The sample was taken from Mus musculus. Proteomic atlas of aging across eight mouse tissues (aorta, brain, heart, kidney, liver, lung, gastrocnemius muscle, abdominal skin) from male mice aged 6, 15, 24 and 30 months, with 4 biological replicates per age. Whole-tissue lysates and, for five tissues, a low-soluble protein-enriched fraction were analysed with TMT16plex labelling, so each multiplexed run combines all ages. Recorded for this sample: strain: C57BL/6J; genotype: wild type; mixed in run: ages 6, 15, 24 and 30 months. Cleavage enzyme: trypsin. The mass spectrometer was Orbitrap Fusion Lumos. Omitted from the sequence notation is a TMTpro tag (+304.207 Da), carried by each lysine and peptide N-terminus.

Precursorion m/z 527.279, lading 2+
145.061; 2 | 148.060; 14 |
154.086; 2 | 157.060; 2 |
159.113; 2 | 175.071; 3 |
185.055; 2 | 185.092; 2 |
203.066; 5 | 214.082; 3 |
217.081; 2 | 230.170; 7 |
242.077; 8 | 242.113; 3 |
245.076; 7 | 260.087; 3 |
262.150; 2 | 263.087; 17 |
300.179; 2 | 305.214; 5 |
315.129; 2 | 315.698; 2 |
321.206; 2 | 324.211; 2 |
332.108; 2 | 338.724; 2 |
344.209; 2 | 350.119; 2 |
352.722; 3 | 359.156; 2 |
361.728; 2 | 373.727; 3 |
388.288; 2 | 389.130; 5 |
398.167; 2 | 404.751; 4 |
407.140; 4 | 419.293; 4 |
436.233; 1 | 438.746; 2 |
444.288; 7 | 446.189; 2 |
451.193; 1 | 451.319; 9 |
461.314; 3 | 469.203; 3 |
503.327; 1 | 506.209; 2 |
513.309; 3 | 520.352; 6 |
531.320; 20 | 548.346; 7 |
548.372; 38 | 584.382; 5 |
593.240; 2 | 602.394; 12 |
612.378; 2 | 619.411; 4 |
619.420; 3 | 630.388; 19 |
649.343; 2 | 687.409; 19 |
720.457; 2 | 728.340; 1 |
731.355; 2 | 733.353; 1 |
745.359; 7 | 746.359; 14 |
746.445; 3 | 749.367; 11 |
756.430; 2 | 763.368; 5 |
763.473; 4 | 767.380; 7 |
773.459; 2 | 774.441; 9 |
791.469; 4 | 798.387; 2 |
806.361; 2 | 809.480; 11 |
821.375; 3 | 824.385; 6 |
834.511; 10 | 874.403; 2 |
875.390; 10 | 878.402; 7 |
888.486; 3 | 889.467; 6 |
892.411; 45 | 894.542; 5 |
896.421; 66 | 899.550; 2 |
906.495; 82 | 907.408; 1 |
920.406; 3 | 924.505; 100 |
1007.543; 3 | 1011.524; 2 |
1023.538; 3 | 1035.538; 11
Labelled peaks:
148.060  y1
242.077  internal GSD-H2O
245.076  y2-H2O
260.087  internal GSD
263.087  y2
305.214  whole tag
332.108  y3-H2O
344.209  b4-NH3++
350.119  y3
352.722  b4++
359.156  internal VGSD
389.130  y4-H2O
407.140  y4
461.314  b1
506.209  y5
520.352  a2
531.320  b2-NH3
548.346  b2
593.240  y6
619.420  a3
630.388  b3-NH3
687.409  b4-NH3
763.473  a5
773.459  b5-H2O
774.441  b5-NH3
791.469  b5
888.486  b6-H2O
889.467  b6-NH3
906.495  b6
Sequence: RSVGSDE (confident, 99%)
Chemical formula: C36[13C]7H73N11[15N]2O17; Theoretical neutral mass: 1052.5423 Da; Matched intensity: 34%; Bond coverage: 6 of 6; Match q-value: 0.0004; Organism: Mus musculus